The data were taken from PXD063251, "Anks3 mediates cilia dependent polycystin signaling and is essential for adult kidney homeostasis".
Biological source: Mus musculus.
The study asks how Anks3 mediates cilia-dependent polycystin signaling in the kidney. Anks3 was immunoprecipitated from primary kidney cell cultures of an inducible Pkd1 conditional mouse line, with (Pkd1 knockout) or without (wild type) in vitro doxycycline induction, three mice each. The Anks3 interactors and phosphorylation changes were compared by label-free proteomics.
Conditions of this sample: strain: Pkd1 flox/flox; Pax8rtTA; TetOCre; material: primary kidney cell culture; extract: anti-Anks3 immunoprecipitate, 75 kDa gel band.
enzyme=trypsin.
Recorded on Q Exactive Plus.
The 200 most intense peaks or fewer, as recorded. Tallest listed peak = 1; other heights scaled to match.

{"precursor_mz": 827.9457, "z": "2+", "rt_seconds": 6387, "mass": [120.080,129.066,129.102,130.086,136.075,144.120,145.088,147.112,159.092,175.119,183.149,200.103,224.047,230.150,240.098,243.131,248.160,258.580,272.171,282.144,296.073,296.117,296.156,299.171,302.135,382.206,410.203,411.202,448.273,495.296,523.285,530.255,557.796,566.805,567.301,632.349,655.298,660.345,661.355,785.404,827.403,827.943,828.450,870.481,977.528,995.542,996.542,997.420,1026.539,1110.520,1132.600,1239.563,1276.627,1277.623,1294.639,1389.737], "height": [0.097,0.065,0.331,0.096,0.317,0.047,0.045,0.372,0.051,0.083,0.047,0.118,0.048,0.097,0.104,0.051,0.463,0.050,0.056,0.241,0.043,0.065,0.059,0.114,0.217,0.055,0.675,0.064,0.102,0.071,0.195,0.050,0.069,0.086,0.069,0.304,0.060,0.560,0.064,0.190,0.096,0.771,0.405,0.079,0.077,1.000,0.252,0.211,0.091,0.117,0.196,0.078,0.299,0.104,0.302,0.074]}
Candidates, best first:
- (pyro)-QVAQLHPLSSYSITK 99%
PTMs: cyclisation to pyroglutamate on the N-terminus; Theoretical neutral mass: 1653.8726 Da; Cleavages seen: 9 of 14; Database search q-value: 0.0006; From protein: Putative pre-mRNA-splicing factor ATP-dependent RNA helicase DHX32 (Dhx32, Q8BZS9); Position in protein: 646-660; Residues the ladder does not order: Q1-A3, P7-L8, S9-Y11
Ions assigned:
- 147.112: y1
- 248.160: y2
- 448.273: y4
- 785.404: y7
- 995.542: y9
- 1132.600: y10
- 566.805: y10++
- 282.144: b3
- 410.203: b4
- 523.285: b5
- 660.345: b6
- 870.481: b8
- 1294.639: b12
- 129.102: y1-H2O
- 130.086: y1-NH3
- 230.150: y2-H2O
- 977.528: y9-H2O
- 557.796: y10-H2O++
- 1026.539: b10-H2O
- 1276.627: b12-H2O
- 382.206: a4
- 632.349: a6
- 827.943: prec++
- 200.103: internal-AQ
- 299.171: internal-VAQ
- 136.075: imm(Y)
- 661.355: b6 M+1
- 828.450: prec++ M+1
- 996.542: y9 M+1
- 1277.623: b12-H2O M+1